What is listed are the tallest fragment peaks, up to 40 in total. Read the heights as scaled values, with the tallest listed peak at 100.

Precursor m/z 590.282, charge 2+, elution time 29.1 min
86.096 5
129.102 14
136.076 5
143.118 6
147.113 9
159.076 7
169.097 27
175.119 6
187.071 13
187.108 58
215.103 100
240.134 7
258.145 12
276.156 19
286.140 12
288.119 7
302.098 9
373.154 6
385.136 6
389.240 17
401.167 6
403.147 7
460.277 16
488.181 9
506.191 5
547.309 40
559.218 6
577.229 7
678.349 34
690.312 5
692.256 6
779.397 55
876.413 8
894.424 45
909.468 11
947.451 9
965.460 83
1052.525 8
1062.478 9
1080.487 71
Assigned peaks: {"147.11": "y1 +K", "276.16": "y2 +E", "389.24": "y3 +I", "460.28": "y4 +A", "547.31": "y5 +S", "678.35": "y6 +M", "779.40": "y7 +T", "894.42": "y8 +D", "965.46": "y9 +A", "1080.49": "y10 +D", "215.10": "b2 +VD", "286.14": "b3 +A", "401.17": "b4 +D", "129.10": "y1-H2O", "876.41": "y8-H2O", "947.45": "y9-H2O", "1062.48": "y10-H2O", "187.11": "a2", "258.15": "a3", "159.08": "internal-SA", "187.07": "internal-DA", "288.12": "internal-ADT", "302.10": "internal-DAD", "403.15": "internal-DADT", "86.10": "immonium L/I"}
Interpretation: VDADTMSAIEK
Probability: 0.99
Calculated monoisotopic mass: 1178.5489 Da | Matched intensity: 85% | Bond coverage: 10 of 10 | Neutral mass: 1178.549 Da | Order not fixed by the main ion series: none

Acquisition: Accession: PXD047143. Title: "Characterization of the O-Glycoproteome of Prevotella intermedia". Sample species: Prevotella intermedia ATCC 25611 = DSM 20706. Sample conditions: strain: ATCC 25611. Digestion was done with trypsin. Spectra from Orbitrap Fusion Lumos.